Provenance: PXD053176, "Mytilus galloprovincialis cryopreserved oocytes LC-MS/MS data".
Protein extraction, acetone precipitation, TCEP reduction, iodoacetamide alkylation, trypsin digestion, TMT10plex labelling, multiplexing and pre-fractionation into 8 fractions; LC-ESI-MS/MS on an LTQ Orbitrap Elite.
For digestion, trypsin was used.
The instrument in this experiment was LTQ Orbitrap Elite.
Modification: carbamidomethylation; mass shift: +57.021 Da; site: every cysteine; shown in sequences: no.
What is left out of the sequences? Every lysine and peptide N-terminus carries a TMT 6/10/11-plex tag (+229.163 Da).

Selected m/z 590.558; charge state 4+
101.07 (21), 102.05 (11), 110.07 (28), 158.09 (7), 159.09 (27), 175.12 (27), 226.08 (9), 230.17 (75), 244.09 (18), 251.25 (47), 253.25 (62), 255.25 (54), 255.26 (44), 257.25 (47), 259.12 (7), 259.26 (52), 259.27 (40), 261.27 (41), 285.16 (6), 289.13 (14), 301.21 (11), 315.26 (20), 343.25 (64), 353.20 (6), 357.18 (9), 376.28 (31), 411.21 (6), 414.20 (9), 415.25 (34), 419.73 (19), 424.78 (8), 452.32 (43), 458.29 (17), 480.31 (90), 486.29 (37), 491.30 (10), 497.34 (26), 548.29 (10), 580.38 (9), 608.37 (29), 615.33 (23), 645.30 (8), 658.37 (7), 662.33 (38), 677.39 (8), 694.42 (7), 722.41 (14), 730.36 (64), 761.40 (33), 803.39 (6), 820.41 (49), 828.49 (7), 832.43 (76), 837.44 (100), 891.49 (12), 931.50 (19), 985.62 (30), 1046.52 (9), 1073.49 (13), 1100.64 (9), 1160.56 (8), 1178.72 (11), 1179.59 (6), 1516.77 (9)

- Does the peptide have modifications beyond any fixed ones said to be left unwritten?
  No, there is none to report.

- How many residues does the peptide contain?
  14 amino acid residues.

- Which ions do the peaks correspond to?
  376.28 (y1), 491.30 (y2), 424.78 (y3++), 985.62 (y4), 1100.64 (y5), 1516.77 (y8), 301.21 (b1), 415.25 (b2), 486.29 (b3), 615.33 (b4), 730.36 (b5), 1073.49 (b8), 458.29 (a3), 102.05 (immonium E), 110.07 (immonium H), 159.09 (immonium W), 230.17 (intact tag)

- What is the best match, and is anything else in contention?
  {"ANAEDLDDWDHKDK": "99%"}
Further peaks fit a co-eluting peptide: LHQNDVAVNELMR, charge 3, m/z 589.98; its peaks: 175.12 (y1), 480.31 (b2), 548.29 (y4), 608.37 (b3), 662.33 (y5), 722.41 (b4), 761.40 (y6), 832.43 (y7), 837.44 (b5), 931.50 (y8), 1046.52 (y9)